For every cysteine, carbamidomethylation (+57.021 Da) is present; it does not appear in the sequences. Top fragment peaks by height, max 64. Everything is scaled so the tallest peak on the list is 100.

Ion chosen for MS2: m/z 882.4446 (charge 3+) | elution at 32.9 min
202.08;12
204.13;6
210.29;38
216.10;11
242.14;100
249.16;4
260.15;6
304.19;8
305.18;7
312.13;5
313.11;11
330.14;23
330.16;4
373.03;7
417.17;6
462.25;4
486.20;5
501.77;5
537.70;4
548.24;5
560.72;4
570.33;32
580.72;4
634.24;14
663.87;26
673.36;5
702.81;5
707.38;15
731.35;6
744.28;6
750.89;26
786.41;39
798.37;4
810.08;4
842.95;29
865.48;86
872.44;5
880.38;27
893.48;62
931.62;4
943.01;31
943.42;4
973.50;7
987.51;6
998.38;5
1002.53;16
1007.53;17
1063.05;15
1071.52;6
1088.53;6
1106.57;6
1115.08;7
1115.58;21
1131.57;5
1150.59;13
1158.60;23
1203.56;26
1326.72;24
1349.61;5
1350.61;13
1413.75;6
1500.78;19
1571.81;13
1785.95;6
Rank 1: NSQSSQEVTLASSPQVHPPTPPATGK (confidence 99%)
Chemical formula: C112H181N33O41
Precursor error: +1.0 ppm
Bond coverage: 16 of 25
Protein match: Probable guanosine-3',5'-bis(diphosphate) 3'-pyrophosphohydrolase (spoT, P74007)
Residues: 586-611
Species: Synechocystis sp.
Observed mass: 2644.312 Da
Order taken from the database: N1-S2, S5-Q6, P14-V16, P18-T20, P21-A23, G25-K26
Assignments:
202.08;12 b2
204.13;6 y2
210.29;38 ?
216.10;11 int(SQ)
242.14;100 ?
249.16;4 ?
260.15;6 ?
304.19;8 ?
305.18;7 y3
312.13;5 b3-H2O
313.11;11 b3-NH3
330.14;23 b3
330.16;4 int(EVT)
373.03;7 ?
417.17;6 b4
462.25;4 int(PQVH)
486.20;5 b5-H2O
501.77;5 y10++
537.70;4 ?
548.24;5 ?
560.72;4 ?
570.33;32 y6
580.72;4 ?
634.24;14 ?
663.87;26 y13++
673.36;5 ?
702.81;5 ?
707.38;15 y14++
731.35;6 ?
744.28;6 b7-NH3
750.89;26 y15++
786.41;39 y16++
798.37;4 ?
810.08;4 ?
842.95;29 y17++
865.48;86 y9
872.44;5 ?
880.38;27 ?
893.48;62 y18++
931.62;4 ?
943.01;31 y19++
943.42;4 b9-H2O
973.50;7 ?
987.51;6 ?
998.38;5 ?
1002.53;16 y10
1007.53;17 y20++
1063.05;15 y21-NH3++
1071.52;6 ?
1088.53;6 ?
1106.57;6 y22-NH3++
1115.08;7 y22++
1115.58;21 ?
1131.57;5 ?
1150.59;13 ?
1158.60;23 y23++
1203.56;26 ?
1326.72;24 y13
1349.61;5 ?
1350.61;13 ?
1413.75;6 y14
1500.78;19 y15
1571.81;13 y16
1785.95;6 y18

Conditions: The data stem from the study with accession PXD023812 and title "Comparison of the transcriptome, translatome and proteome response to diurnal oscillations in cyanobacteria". Sampled organism(s): Synechocystis sp. PCC 6803 substr. GT-I. Sample details: strain: PCC 6803 substrain GT-I; material: cells; medium: BG-11; setting: turbidostat photobioreactor, artificial day-night light regime, 7% CO2. The peptides come from proteins digested with trypsin. MS2 spectra: HCD, acquired on Q Exactive HF.